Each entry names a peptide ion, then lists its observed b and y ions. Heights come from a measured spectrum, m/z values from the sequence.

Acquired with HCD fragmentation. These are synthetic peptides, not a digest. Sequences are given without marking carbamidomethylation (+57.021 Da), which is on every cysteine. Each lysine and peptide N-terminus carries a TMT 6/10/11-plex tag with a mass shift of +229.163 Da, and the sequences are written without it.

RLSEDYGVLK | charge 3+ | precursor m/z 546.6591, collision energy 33
193.639 1 b1(2+)
245.184 3 y2(2+)
293.697 1 b3(2+)
358.219 6 b4(2+)
376.276 20 y1
415.732 100 b5(2+)
489.360 27 y2
497.264 7 b6(2+)
525.775 14 b7(2+)
526.795 1 y7(2+)
575.309 11 b8(2+)
588.428 3 y3
631.851 3 b9(2+)
645.450 6 y4
808.513 8 y5
830.457 2 b5
1050.542 2 b7

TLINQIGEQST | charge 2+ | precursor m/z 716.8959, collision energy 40
120.066 13 y1
207.098 6 y2
331.218 32 b1
335.156 2 y3
444.302 100 b2
557.386 78 b3
671.429 65 b4
799.488 88 b5
912.572 11 b6
969.593 8 b7
1098.636 5 b8

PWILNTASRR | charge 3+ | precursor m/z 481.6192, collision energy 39
166.114 1 y2(2+)
175.119 62 y1
209.630 2 y3(2+)
245.148 6 y4(2+)
295.672 12 y5(2+)
327.223 2 b1
352.694 8 y6(2+)
409.236 8 y7(2+)
418.252 8 y3
465.778 7 y8(2+)
489.289 11 y4
513.302 100 b2
558.817 7 y9(2+)
590.337 11 y5
626.386 80 b3
634.869 15 b9(2+)
704.380 12 y6
739.470 19 b4
817.464 7 y7
853.513 7 b5
930.548 3 y8
1112.630 2 b8
1116.627 1 y9

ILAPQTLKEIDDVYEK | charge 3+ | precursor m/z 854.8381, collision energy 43
343.254 100 b1
376.276 43 y1
456.338 94 b2
505.318 20 y2
527.375 64 b3
624.428 1 b4
662.442 4 b8(2+)
668.382 21 y3
726.963 6 b9(2+)
752.487 6 b5
767.450 24 y4
798.948 4 y9(2+)
841.019 4 b11(2+)
853.534 5 b6
855.490 4 y10(2+)
882.477 16 y5
898.532 13 b12(2+)
906.014 3 y11(2+)
966.619 3 b7
997.504 8 y6
1018.569 8 y13(2+)
1054.088 1 y14(2+)
1110.588 8 y7
1239.631 5 y8